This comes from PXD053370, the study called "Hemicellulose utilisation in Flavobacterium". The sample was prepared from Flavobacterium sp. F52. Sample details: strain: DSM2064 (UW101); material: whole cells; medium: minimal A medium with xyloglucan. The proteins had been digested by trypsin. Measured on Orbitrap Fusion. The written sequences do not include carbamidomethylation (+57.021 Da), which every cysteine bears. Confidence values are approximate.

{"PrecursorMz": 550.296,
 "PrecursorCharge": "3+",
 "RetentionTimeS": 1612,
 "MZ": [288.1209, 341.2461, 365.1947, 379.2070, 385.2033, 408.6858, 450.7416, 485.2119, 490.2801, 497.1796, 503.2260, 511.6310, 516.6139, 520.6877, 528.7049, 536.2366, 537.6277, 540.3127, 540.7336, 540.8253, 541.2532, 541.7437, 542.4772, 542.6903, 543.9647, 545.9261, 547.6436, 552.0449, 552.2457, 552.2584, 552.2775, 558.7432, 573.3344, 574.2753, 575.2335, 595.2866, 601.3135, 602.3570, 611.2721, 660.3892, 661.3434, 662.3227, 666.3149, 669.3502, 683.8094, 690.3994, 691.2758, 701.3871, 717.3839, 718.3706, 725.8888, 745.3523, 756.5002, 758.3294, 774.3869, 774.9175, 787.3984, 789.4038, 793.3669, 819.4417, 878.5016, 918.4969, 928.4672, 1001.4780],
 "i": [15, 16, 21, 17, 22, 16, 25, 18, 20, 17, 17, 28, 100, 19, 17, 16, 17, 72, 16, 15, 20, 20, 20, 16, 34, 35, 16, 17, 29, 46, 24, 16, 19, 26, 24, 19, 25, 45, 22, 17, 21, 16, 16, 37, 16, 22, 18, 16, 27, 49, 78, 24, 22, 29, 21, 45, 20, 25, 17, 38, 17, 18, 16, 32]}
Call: TPIENKFETEIVTK
Probability: 0.90
Mods: none | Formula: C74H121N17O25 | Calculated monoisotopic mass: 1647.8720 Da | Share of listed intensity explained: 18% | Bonds covered: 6 of 13 | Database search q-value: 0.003 | Measured neutral mass: 1647.866 Da | Order taken from the database: E4-F7, T9-E10, I11-K14
Peak identities:
m/z 690.3994: y6
m/z 819.4417: y7
m/z 669.3502: y11++
m/z 725.8888: y12++
m/z 516.6139: y13+++
m/z 595.2866: b10++